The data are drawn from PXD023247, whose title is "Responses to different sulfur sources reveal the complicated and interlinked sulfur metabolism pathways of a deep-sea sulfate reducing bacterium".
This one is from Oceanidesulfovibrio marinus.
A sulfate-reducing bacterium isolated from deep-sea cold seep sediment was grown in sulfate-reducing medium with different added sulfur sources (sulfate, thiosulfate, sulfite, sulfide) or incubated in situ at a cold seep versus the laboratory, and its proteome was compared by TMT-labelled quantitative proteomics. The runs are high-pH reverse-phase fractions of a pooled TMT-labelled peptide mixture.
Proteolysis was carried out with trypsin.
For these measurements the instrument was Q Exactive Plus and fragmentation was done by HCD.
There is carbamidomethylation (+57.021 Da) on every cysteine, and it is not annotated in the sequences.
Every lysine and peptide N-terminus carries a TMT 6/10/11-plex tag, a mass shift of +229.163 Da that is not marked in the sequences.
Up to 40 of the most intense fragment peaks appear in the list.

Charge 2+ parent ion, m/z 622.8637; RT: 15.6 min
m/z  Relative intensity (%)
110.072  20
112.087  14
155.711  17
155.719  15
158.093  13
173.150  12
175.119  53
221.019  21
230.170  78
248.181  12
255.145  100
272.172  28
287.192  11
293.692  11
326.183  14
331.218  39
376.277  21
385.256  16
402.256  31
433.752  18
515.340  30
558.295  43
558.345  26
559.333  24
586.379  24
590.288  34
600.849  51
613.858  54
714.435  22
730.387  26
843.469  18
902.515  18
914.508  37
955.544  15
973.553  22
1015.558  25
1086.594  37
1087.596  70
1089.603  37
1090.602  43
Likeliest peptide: TALAQTSAPR
Estimated confidence: secure
Not ruled out: nothing close
Modifications: only the fixed ones; Calculated monoisotopic mass: 1243.7087 Da; Precursor error: +3.3 ppm; Measured neutral mass: 1243.713 Da
Annotation: 112.087 is Imm-R-NH3; 158.093 is y1-NH3; 175.119 is y1; 230.170 is tag ion; 255.145 is y2-NH3; 272.172 is y2; 326.183 is y3-NH3; 331.218 is b1; 402.256 is b2; 515.340 is b3; 586.379 is b4; 613.858 is precursor-H2O^2; 714.435 is b5; 730.387 is y7; 843.469 is y8; 902.515 is b7; 914.508 is y9; 955.544 is b8-H2O; 973.553 is b8